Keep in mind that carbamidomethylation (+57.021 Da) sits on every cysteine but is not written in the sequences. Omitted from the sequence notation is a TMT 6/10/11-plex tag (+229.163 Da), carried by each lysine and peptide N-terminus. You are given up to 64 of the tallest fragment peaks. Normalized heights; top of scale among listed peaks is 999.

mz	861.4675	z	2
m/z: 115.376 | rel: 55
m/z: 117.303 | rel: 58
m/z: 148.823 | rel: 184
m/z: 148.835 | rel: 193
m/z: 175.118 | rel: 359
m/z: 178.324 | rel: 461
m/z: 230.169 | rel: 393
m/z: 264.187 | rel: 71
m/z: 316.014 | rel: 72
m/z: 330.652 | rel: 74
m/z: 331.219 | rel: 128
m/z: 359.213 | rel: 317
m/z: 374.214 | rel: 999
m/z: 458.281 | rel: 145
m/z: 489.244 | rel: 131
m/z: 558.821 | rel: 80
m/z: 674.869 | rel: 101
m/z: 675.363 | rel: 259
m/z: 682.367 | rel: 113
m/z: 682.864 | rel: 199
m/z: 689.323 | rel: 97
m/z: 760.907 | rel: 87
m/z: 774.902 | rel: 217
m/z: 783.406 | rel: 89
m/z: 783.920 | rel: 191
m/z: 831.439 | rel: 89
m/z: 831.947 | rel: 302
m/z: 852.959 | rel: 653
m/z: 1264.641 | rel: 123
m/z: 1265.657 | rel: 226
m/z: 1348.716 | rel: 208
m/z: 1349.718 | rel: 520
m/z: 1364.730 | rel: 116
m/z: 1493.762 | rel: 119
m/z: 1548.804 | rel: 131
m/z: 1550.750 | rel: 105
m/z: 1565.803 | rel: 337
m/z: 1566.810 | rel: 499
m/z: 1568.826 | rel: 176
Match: EVSMKAEDAQR [firm, 98%]
Modified residues: only the fixed ones
Molecular formula: C66[13C]8H126N18[15N]2O24S
Calculated monoisotopic mass: 1720.9184 Da
Bonds covered: 6 of 10
Source protein: Protein XRP2 (RP2, O75695)
Position in protein: 269-279
Neutral mass: 1720.920 Da
Order not fixed by the main ion series: S3-K5, A6-E7, A9-Q10
Assigned peaks:
175.118: y(1)+
374.214: y(3)+
489.244: y(4)+
689.323: y(6)+
1264.641: y(9)+
682.367: y(10)++
359.213: b(1)+
458.281: b(2)+
1348.716: b(8)+
674.869: b(8)++
331.219: a(1)+
852.959: precursor-NH3++
230.169: whole tag

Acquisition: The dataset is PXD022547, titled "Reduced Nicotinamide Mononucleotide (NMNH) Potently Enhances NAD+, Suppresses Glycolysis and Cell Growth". Biological source: Homo sapiens. Conditions of this sample: material: cultured cells. Protease for the digest: trypsin. Fragmentation was carried out by HCD, with Orbitrap Fusion Lumos as the instrument.